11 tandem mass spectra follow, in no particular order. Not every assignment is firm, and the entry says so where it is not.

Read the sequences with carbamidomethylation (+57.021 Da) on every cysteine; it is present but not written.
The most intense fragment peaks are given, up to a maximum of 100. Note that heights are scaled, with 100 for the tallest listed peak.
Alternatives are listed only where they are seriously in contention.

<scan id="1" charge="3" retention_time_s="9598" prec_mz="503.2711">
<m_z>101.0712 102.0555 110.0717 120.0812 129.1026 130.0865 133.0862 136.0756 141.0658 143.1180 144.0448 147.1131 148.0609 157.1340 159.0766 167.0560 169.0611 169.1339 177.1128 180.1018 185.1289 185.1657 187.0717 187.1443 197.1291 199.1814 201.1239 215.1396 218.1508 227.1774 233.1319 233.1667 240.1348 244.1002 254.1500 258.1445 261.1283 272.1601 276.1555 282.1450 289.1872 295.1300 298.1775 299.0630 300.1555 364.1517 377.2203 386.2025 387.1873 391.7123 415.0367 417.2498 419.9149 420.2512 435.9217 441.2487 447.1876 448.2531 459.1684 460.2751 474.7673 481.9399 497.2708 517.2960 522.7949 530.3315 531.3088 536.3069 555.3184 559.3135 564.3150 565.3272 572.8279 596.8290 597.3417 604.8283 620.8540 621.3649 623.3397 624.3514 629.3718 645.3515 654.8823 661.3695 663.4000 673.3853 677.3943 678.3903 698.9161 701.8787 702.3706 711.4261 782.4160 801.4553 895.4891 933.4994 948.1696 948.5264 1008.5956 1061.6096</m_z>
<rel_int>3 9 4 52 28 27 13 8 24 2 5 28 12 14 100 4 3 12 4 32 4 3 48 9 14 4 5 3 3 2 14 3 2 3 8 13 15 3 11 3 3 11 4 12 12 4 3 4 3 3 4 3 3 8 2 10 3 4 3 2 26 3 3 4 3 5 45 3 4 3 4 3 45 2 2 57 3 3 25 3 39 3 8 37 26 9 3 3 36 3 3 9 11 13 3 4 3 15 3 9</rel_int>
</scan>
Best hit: DALM(ox)LFQRLQEK (99%)
Calculated monoisotopic mass: 1506.7864 Da
Order taken from the database: D1-A2, Q7-R8, L9-Q10
Fragment ions: y1 = 147.11, y2 = 276.16, y4 = 517.30, y6 = 801.46, y7 = 948.53, y7++ = 474.77, y8 = 1061.61, y8++ = 531.31, y9++ = 604.83, y10++ = 661.37, y10+++ = 441.25, b2 = 187.07, b3 = 300.16, b4 = 447.19, y1-H2O = 129.10, y1-NH3 = 130.09, y2-H2O = 258.14, y3-H2O = 386.20, y3-NH3 = 387.19, y8-NH3++ = 522.79, y9-CH4SO++ = 572.83, y10-CH4SO++ = 629.37, b2-H2O = 169.06, b3-H2O = 282.15, a2 = 159.08, a3 = 272.16, parent-CH4SO+++ = 481.94, parent-H2O+++ = 497.27, internal AL-CO = 157.13, internal AL = 185.13, internal LM(ox)-CO = 233.13, internal LM(ox) = 261.13, immonium Q = 101.07, immonium E = 102.06, immonium F = 120.08

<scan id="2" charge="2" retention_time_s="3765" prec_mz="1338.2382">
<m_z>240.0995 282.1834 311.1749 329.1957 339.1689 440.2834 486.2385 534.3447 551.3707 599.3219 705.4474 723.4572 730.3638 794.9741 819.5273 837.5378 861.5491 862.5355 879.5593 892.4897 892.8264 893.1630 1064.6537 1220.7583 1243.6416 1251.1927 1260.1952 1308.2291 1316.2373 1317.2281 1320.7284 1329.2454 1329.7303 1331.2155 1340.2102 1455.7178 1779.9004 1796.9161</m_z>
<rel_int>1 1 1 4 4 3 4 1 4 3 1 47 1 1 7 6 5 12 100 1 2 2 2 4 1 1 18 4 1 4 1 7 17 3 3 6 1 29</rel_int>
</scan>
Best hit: (pyro)-QQVFIMAATNRPDIIDPAILRPGR (90%)
Calculated monoisotopic mass: 2674.4377 Da
Order taken from the database: Q1-Q2, A7-N10, P12-D13, I14-D16, P17-R21, P22-R24
Fragment ions: y3 = 329.20, y8 = 879.56, y11 = 1220.76, y14++ = 794.97, b2 = 240.10, b3 = 339.17, b4 = 486.24, b5 = 599.32, b6 = 730.36, b11 = 1243.64, b13 = 1455.72, b16 = 1796.92, y8-NH3 = 862.54, b16-NH3 = 1779.90, a3 = 311.17, parent-NH3++ = 1329.73, internal PAI = 282.18, internal PAILR = 551.37

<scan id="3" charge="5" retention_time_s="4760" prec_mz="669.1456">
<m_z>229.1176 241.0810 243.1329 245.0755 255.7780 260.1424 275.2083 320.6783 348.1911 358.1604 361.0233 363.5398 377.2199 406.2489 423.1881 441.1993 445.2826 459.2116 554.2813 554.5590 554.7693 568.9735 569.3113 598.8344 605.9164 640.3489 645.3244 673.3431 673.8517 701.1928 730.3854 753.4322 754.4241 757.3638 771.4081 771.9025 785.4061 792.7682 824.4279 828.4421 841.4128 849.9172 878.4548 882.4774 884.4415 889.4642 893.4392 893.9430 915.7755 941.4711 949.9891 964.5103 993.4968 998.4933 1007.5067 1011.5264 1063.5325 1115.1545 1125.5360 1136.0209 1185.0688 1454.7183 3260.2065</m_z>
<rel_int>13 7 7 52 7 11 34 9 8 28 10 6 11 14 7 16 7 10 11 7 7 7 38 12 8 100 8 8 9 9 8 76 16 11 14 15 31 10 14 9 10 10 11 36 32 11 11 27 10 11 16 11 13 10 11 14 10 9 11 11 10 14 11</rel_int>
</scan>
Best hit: VLDELTLTRTDLEM(ox)QIESLNEELAYMKK (90%)
Calculated monoisotopic mass: 3340.6782 Da
Order taken from the database: V1-I16, E17-N20
Fragment ions: y2 = 275.21, y3 = 406.25, y4 = 569.31, y5 = 640.35, y5++ = 320.68, y6 = 753.43, y6++ = 377.22, y7 = 882.48, y8 = 1011.53, y12 = 1454.72, y9-H2O++ = 554.28, y9-NH3++ = 554.77, internal LAY = 348.19, internal LDE = 358.16, internal DELT = 459.21

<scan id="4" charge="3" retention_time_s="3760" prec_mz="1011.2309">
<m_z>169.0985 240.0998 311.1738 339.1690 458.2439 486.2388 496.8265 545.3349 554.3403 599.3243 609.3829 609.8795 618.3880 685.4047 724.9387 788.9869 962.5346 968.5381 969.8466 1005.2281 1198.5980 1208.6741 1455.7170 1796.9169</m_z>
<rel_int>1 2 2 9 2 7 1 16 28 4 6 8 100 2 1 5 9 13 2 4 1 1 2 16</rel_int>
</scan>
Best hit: (pyro)-QQVFIMAATNRPDIIDPAILRPGRLDK (90%)
Calculated monoisotopic mass: 3030.6437 Da
Order taken from the database: Q1-Q2, M6-D13, I14-D16, P17-R21, P22-K27
Fragment ions: y6 = 685.40, y11++ = 618.39, y14++ = 788.99, b2 = 240.10, b3 = 339.17, b4 = 486.24, b5 = 599.32, b13 = 1455.72, b16 = 1796.92, y11-H2O++ = 609.38, y11-NH3++ = 609.88, y22-NH3++ = 1208.67, a3 = 311.17, a4 = 458.24, parent-H2O+++ = 1005.23, internal PA = 169.10

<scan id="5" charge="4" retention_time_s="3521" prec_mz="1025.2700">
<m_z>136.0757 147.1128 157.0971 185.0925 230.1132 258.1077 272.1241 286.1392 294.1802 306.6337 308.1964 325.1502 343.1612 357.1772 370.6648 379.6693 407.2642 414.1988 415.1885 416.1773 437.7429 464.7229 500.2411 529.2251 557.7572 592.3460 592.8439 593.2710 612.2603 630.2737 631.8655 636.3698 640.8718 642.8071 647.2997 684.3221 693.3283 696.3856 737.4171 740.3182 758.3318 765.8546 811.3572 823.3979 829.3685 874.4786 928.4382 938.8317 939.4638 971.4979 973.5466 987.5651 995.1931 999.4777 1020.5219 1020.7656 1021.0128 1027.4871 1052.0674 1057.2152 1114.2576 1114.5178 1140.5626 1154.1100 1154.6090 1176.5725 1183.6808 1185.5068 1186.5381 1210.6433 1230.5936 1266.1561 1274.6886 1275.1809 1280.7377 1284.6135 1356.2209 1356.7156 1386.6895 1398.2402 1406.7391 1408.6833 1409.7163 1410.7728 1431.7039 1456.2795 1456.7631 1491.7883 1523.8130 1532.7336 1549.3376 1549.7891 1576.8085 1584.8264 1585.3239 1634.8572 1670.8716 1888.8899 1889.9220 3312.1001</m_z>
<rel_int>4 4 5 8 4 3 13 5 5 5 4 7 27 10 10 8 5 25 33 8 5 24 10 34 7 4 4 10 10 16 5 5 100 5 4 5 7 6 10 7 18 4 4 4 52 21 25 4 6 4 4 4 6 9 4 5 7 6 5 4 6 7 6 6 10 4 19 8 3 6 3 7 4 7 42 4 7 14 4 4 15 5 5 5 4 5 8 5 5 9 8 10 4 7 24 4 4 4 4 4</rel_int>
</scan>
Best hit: (ac)-SGSAADTQAVADAVTYQLGFHSIELNEPPLVHTAASLFK (98%)
Calculated monoisotopic mass: 4097.0382 Da
Order taken from the database: S1-A5, D6-V10, A11-D12, G19-F20, H21-L25, N26-E27, P29-L30, A34-S36
Fragment ions: y1 = 147.11, y2 = 294.18, y3 = 407.26, y6 = 636.37, y7 = 737.42, y8 = 874.48, y8++ = 437.74, y9 = 973.55, y11 = 1183.68, y11++ = 592.35, y12 = 1280.74, y12++ = 640.87, y14 = 1523.81, y19++ = 1052.07, y21++ = 1154.11, y22++ = 1210.64, y23++ = 1274.69, y24++ = 1356.22, y25++ = 1406.74, y26++ = 1456.28, y27++ = 1491.79, y29++ = 1584.83, b5 = 416.18, y12-H2O++ = 631.87, y13-H2O++ = 696.39, y23-NH3++ = 1266.16, y25-NH3++ = 1398.24, parent-H2O++++ = 1020.77, parent-NH3++++ = 1021.01, internal SAA = 230.11, internal AAD = 258.11, internal VAD = 286.14, internal PPL = 308.20, internal ELN = 357.18, immonium Y = 136.08, y11++ iso1 = 592.84, y21++ iso1 = 1154.61, y23++ iso1 = 1275.18, y24++ iso1 = 1356.72, y29++ iso1 = 1585.32

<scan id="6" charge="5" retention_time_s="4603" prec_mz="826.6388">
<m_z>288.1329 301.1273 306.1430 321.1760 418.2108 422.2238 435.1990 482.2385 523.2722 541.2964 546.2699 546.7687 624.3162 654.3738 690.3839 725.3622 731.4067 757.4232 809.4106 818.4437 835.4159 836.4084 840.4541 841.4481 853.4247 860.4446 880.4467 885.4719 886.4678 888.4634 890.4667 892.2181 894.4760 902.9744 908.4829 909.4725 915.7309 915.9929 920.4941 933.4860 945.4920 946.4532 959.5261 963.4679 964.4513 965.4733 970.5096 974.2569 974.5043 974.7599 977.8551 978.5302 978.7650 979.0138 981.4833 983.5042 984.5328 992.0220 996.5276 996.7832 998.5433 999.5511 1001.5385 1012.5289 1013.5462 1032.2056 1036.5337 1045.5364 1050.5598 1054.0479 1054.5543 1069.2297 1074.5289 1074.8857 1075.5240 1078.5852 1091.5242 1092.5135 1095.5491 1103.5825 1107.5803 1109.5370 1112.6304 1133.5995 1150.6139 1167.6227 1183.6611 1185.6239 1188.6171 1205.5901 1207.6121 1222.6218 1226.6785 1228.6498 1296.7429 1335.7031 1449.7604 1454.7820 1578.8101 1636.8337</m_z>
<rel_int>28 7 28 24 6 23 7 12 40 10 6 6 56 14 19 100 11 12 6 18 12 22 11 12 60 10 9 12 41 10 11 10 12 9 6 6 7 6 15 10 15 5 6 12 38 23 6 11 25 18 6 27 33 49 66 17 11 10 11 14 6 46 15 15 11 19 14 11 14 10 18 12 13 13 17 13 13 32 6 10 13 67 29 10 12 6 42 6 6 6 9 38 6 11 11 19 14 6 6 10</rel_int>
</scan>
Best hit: FASFIDKVQFLEQQNKVLETKWNLLQQQTTTTSSK (99%)
Calculated monoisotopic mass: 4128.1532 Da
Order taken from the database: F1-S3, F4-I5, D6-K7, F10-N15, L18-W22, S33-K35
Fragment ions: y3 = 321.18, y4 = 422.22, y5 = 523.27, y6 = 624.32, y7 = 725.36, y8 = 853.42, y9 = 981.48, y10 = 1109.54, y11 = 1222.62, y12 = 1335.70, y13 = 1449.76, y18++ = 1054.05, y19++ = 1103.58, y20++ = 1167.62, y28+++ = 1107.58, y30+++ = 1188.62, b3 = 306.14, b7 = 809.41, b8 = 908.48, b9 = 1036.53, y8-H2O = 835.42, y8-NH3 = 836.41, y8-H2O++ = 418.21, y9-H2O = 963.47, y9-NH3 = 964.45, y9-H2O++ = 482.24, y10-H2O = 1091.52, y10-NH3 = 1092.51, y10-H2O++ = 546.27, y10-NH3++ = 546.77, y11-NH3 = 1205.59, y18-NH3++ = 1045.54, b3-H2O = 288.13, b4-H2O = 435.20, b8-H2O = 890.47, internal WN = 301.13, y18++ iso1 = 1054.55

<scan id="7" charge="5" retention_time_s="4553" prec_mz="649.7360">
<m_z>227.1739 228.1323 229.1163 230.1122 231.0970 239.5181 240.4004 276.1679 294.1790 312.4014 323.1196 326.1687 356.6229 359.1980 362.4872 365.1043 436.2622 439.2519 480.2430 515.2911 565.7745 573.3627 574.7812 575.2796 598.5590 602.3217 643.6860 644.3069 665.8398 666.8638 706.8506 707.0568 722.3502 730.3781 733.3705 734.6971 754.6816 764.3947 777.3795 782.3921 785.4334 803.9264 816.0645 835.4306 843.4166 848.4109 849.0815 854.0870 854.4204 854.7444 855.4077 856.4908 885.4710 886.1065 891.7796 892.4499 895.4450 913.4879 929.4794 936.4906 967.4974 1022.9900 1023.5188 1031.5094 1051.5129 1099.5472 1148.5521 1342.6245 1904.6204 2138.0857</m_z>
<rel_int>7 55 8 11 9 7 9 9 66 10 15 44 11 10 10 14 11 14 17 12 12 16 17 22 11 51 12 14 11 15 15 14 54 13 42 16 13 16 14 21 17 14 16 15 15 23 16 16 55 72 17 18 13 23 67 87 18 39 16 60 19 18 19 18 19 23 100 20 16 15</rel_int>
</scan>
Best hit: NIETIINTFHQYSVKLGHPDTLNQGEFK as its M+1 isotope (75%); alternatively NIETIIN(deam)TFHQYSVKLGHPDTLNQGEFK (10%)
Fragment ions, taking the likeliest candidate: y2 = 294.18, y4 = 480.24, y6 = 722.35, y7 = 835.43, y8 = 936.49, y9 = 1051.51, y10 = 1148.55, y10++ = 574.78, y12 = 1342.62, y16++ = 885.47, y19++ = 1099.55, y19+++ = 733.37, y20+++ = 782.39, y21+++ = 816.06, y22+++ = 854.09, y23+++ = 891.78, y24+++ = 929.48, b2 = 228.13, y2-H2O = 276.17, y10-H2O++ = 565.77, internal KLGH = 436.26, y10++ iso1 = 575.28, y22+++ iso1 = 854.42

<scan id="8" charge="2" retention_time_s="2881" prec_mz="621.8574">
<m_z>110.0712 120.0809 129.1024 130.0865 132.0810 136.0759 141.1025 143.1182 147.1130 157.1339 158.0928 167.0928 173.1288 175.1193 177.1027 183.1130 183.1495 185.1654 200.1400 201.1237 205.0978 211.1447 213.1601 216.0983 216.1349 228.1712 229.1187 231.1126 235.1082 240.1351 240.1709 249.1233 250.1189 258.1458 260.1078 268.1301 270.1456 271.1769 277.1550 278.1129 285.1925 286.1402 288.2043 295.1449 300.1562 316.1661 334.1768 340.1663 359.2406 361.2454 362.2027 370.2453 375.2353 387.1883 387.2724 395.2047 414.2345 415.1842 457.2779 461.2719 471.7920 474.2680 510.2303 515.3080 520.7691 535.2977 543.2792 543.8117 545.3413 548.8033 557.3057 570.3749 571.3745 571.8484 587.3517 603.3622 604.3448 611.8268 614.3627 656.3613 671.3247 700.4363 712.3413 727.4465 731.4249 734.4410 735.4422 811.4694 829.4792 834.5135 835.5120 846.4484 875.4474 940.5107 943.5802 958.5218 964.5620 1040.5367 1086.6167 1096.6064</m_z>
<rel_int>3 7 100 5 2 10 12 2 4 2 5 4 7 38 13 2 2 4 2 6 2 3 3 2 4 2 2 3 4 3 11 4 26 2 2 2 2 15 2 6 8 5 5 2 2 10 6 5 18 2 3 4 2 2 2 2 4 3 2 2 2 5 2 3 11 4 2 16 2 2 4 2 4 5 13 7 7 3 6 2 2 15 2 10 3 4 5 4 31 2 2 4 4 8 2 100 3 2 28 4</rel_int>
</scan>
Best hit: (carb)-LKEELIDAIR (99%)
Calculated monoisotopic mass: 1241.6980 Da
Order taken from the database: none
Fragment ions: y1 = 175.12, y2 = 288.20, y3 = 359.24, y4 = 474.27, y5 = 587.35, y6 = 700.44, y7 = 829.48, y8 = 958.52, y9 = 1086.62, y9++ = 543.81, b2 = 285.19, b3 = 414.23, b4 = 543.28, b5 = 656.36, y1-NH3 = 158.09, y2-NH3 = 271.18, y7-H2O = 811.47, y8-H2O = 940.51, y9-NH3++ = 535.30, a1 = 129.10, internal ID-CO = 201.12, internal ID = 229.12, internal KE-H2O = 240.14, internal KE = 258.15, internal IDA = 300.16, internal KEE = 387.19

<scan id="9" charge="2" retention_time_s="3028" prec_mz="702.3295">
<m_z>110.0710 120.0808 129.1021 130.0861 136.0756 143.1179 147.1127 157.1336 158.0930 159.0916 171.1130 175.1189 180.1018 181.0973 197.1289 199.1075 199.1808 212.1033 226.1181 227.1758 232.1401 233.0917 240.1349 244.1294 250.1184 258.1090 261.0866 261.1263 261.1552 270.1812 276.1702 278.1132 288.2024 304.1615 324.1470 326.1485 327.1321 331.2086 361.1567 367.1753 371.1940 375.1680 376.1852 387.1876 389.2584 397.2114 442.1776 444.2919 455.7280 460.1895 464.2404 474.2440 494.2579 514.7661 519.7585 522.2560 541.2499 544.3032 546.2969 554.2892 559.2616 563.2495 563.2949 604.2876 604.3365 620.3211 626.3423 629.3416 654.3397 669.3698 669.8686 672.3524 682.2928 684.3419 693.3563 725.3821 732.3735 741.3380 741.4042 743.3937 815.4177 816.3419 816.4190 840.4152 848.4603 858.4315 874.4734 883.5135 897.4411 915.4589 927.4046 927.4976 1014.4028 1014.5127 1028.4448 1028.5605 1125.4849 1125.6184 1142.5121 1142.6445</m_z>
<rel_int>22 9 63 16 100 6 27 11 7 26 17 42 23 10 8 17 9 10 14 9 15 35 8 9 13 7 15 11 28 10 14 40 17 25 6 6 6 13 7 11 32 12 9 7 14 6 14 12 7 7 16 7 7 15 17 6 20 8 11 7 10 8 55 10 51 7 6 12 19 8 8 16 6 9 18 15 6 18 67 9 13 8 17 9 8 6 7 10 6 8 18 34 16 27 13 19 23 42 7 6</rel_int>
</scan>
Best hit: YN(deam)PTWHCIVGR (75%); alternatively YNPTWHCIVGR as its M+1 isotope (25%)
Fragment ions, taking the likeliest candidate: y1 = 175.12, y2 = 232.14, y3 = 331.21, y4 = 444.29, y6++ = 371.19, y7++ = 464.24, y1-NH3 = 158.09, b2-H2O = 261.09, internal IVG = 270.18, immonium H = 110.07, immonium Y = 136.08, immonium W = 159.09

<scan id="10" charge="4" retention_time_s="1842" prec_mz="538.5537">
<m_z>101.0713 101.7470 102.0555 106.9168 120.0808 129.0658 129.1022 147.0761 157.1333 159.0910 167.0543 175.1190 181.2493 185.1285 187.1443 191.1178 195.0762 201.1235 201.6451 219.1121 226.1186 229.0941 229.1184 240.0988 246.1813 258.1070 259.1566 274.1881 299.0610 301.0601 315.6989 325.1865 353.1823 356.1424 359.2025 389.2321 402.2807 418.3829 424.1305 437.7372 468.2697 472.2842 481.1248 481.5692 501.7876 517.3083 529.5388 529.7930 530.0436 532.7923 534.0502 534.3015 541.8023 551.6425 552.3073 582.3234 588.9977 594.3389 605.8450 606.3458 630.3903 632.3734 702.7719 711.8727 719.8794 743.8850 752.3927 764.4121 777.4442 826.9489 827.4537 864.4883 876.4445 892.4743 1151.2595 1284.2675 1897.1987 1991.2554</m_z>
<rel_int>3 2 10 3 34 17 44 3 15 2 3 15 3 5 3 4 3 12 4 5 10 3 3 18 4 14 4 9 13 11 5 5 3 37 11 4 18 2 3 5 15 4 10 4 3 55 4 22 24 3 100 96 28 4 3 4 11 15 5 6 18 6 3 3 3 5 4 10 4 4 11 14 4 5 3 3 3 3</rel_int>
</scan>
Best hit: EQIKVLN(deam)DKFASFIDKVR (50%); alternatively EQIKVLNDKFASFIDKVR as its M+1 isotope (40%)
Fragment ions, taking the likeliest candidate: y1 = 175.12, y2 = 274.19, y3 = 402.28, y3++ = 201.65, y4 = 517.31, y4++ = 259.16, y5 = 630.39, y5++ = 315.70, y6++ = 389.23, y7 = 864.49, y8++ = 468.27, y9++ = 541.80, y10++ = 605.85, y14++ = 826.95, y14+++ = 551.64, y15+++ = 594.34, b2 = 258.11, y9-H2O++ = 532.79, y12-H2O++ = 711.87, b2-H2O = 240.10, b3-H2O = 353.18, b13-H2O++ = 752.39, a1 = 102.06, parent-H2O++++ = 534.05, internal FA-CO = 191.12, internal LN(deam)-CO = 201.12, internal FA = 219.11, internal LN(deam) = 229.12, immonium Q = 101.07, immonium F = 120.08, parent-H2O++++ iso1 = 534.30, y10++ iso1 = 606.35

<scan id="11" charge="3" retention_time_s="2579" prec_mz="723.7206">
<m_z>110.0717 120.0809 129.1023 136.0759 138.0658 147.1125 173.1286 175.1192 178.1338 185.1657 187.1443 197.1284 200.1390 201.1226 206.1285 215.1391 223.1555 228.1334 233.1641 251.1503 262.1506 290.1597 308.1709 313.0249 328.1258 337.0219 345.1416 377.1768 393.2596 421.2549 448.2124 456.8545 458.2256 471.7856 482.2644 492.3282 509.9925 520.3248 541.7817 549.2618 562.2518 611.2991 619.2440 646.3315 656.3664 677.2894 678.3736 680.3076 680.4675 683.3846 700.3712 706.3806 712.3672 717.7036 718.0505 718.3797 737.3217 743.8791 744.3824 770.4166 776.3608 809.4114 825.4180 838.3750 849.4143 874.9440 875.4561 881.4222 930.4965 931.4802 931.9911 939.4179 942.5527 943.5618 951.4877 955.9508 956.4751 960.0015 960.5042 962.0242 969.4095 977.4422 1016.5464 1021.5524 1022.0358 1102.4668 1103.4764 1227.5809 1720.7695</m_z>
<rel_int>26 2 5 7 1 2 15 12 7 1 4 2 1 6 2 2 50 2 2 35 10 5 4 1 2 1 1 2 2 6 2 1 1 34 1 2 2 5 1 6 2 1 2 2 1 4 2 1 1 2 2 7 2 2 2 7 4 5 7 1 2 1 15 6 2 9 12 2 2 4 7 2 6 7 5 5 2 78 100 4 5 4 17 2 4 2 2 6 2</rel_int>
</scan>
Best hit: HIGLVYSGMGPDYRVLVHR (99%)
Calculated monoisotopic mass: 2168.1313 Da
Order taken from the database: G8-D12, Y13-L16, V17-H18
Fragment ions: y1 = 175.12, y3++ = 206.13, y7 = 942.55, y7++ = 471.79, y12++ = 700.37, y13++ = 743.88, y14++ = 825.42, y15++ = 874.94, y16++ = 931.48, y17++ = 960.00, y18++ = 1016.55, b2 = 251.15, b3 = 308.17, b4 = 421.25, b5 = 520.32, b6 = 683.38, b7 = 770.42, b12 = 1227.58, y17-NH3++ = 951.49, b3-H2O = 290.16, a2 = 223.16, a4 = 393.26, a5 = 492.33, parent-H2O+++ = 717.70, parent-NH3+++ = 718.05, immonium H = 110.07, immonium Y = 136.08, y13++ iso1 = 744.38, y7 iso1 = 943.56, y17++ iso1 = 960.50

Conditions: Sampled organism(s): Homo sapiens. The enzyme used for digestion was trypsin. Fragmentation: HCD.